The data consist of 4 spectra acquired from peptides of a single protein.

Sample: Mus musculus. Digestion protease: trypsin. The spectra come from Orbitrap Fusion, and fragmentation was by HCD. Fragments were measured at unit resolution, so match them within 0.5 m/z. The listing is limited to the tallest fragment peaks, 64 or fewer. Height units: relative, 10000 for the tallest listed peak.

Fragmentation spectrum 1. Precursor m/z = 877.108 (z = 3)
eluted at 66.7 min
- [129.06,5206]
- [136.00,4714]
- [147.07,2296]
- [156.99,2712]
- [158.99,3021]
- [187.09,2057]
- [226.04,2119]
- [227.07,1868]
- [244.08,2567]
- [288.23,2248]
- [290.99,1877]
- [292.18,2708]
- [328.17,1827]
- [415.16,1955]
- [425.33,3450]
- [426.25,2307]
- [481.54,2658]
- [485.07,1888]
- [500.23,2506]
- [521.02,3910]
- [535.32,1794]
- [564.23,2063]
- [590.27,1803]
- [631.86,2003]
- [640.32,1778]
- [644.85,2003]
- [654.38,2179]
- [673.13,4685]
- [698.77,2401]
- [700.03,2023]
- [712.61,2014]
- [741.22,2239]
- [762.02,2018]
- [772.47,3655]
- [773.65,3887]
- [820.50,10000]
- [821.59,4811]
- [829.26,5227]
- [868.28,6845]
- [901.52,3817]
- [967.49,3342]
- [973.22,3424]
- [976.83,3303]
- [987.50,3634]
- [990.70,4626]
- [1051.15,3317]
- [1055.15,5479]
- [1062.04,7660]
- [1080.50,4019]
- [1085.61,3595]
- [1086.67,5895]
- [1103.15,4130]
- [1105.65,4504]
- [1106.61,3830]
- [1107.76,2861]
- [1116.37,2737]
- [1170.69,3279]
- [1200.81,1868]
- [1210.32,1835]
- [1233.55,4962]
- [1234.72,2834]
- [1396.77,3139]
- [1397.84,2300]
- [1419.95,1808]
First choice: TRDGGSVVGASVFYKDIAGLDTEGSK (99%)
Assigned peaks: 147.07: y1+ | 290.99: y3+ | 521.02: y5+ | 990.70: y10+ | 187.09: b3++ | 244.08: b5++ | 673.13: b7+ | 829.26: b9+ | 415.16: b9++ | 987.50: b11+ | 1086.67: b12+ | 820.50: b16++ | 1055.15: b21++ | 129.06: y1-H2O+ | 698.77: b14++ or y13++ | 772.47: y14++ or b8+ | 1105.65: y11+ or b22++ | 1233.55: y12+ or b13+ | 1396.77: y13+ or b14+ | 136.00: immonium Y

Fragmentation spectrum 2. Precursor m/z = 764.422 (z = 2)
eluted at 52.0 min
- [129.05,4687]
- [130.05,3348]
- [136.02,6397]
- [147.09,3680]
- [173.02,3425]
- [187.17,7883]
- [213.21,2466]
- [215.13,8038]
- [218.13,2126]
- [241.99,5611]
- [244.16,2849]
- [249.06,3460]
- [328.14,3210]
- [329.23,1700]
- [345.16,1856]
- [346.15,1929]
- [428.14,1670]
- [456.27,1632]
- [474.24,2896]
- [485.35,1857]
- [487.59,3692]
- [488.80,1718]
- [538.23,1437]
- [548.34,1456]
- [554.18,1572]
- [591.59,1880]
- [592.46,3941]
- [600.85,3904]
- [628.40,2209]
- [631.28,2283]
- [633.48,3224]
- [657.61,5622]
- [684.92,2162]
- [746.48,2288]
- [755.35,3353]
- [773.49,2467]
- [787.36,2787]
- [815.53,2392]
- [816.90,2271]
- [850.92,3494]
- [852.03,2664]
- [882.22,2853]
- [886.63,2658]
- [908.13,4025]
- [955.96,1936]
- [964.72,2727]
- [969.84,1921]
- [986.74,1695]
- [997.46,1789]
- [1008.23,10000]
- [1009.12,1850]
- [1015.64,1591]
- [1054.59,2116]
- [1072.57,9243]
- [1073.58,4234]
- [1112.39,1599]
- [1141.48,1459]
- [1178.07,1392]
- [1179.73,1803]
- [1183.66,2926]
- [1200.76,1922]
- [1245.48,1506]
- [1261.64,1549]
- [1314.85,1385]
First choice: DVLQGELEAVKQAK (99%)
Assigned peaks: 147.09: y1+ | 218.13: y2+ | 346.15: y3+ | 474.24: y4+ | 773.49: y7+ | 886.63: y8+ | 1015.64: y9+ | 1072.57: y10+ | 1200.76: y11+ | 600.85: y11++ | 657.61: y12++ | 215.13: b2+ | 328.14: b3+ | 129.05: y1-H2O+ | 187.17: a2+ | 428.14: a4+ | 456.27: b4+ or y4-H2O+ | 1054.59: b10+ or y10-H2O+ | 1073.58: y10+ M+1

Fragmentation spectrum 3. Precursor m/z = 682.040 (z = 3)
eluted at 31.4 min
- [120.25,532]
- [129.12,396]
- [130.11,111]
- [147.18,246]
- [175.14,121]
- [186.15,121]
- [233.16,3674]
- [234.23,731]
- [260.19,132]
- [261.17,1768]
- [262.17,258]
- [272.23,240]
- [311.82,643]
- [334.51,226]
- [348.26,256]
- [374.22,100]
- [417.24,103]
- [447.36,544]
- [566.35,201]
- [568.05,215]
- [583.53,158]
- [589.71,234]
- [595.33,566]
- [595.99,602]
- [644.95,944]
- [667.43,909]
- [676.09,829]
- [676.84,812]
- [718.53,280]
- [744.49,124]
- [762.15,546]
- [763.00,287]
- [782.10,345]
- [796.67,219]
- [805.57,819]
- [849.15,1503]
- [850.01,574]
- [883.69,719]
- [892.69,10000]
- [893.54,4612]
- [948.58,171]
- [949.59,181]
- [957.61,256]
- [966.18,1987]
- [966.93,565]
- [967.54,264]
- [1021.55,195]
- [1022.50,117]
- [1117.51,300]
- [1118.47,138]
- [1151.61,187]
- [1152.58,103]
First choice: LFSSSSNATKKPEPPVNLK (99%)
Assigned peaks: 147.18: y1+ | 667.43: y6+ | 334.51: y6++ | 447.36: y8++ | 1021.55: y9+ | 718.53: y13++ | 762.15: y14++ | 805.57: y15++ | 849.15: y16++ | 892.69: y17++ | 966.18: y18++ | 261.17: b2+ | 348.26: b3+ | 1151.61: b11+ | 129.12: y1-H2O+ | 233.16: a2+ | 676.09: precursor-H2O+++ | 120.25: immonium F | 1022.50: y9+ M+1 | 1152.58: b11+ M+1

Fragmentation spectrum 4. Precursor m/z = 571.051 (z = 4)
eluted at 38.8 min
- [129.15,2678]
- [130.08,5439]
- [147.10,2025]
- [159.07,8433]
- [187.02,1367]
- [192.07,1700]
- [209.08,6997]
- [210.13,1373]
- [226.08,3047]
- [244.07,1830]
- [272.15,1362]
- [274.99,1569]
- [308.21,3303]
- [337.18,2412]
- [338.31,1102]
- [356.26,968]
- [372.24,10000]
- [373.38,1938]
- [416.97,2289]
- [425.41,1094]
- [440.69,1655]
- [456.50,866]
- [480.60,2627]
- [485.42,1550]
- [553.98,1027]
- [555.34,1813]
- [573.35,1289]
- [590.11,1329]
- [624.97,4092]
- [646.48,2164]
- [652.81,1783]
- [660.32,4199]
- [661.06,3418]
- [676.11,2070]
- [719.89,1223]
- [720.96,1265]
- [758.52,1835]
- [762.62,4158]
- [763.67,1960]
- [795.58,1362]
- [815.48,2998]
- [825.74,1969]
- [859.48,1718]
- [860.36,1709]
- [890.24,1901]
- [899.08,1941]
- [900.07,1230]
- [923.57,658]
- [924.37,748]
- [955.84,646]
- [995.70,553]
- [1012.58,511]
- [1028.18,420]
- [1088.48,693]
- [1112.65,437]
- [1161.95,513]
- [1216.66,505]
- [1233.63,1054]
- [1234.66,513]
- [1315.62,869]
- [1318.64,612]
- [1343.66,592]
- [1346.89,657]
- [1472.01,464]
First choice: AHVQKEDGRVQAFGWSLPQK (99%)
Assigned peaks: 147.10: y1+ | 372.24: y3+ | 485.42: y4+ | 758.52: y6+ | 815.48: y7+ | 859.48: y15++ | 923.57: y16++ | 209.08: b2+ | 308.21: b3+ | 624.97: b11++ | 416.97: b11+++ | 660.32: b12++ | 440.69: b12+++ | 762.62: b14++ | 899.08: b16++ | 955.84: b17++ | 129.15: y1-H2O+ | 130.08: y1-NH3+ | 555.34: y5-NH3+ | 1028.18: y18-H2O++ | 159.07: immonium W | 373.38: y3+ M+1

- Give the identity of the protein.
  C-Jun-amino-terminal kinase-interacting protein 4 (Spag9, Q58A65).

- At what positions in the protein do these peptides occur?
  DVLQGELEAVKQAK (446-459), LFSSSSNATKKPEPPVNLK (559-577), AHVQKEDGRVQAFGWSLPQK (634-653), TRDGGSVVGASVFYKDIAGLDTEGSK (700-725).

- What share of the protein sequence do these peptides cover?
  They cover 6% of the protein, 79 of its 1321 residues.